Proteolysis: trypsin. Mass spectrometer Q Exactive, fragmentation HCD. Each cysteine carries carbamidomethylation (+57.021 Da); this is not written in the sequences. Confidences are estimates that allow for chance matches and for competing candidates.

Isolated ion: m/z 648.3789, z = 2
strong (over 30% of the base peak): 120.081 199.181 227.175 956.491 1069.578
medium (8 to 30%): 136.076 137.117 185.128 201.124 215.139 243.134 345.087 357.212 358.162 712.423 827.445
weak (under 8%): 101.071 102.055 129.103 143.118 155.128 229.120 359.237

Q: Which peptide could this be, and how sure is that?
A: IIIEDLLEATR(+10.01) (0.99)

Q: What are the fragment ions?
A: 199.18 a2; 1069.58 y9; 227.18 b2; 956.49 y8; 827.45 y7; 185.13 y1; 215.14 internal IE-28; 201.12 internal DL-28; 712.42 y6; 358.16 internal IED; 357.21 y3; 243.13 internal IE; 229.12 internal DL; 102.06 imm(E)

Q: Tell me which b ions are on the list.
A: b2.

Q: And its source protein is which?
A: Stalled ribosome sensor GCN1 (GCN1, Q92616, Homo sapiens), residues 2151 to 2161.

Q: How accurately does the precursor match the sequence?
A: The error is +4.7 ppm, given a calculated m/z of 648.3759.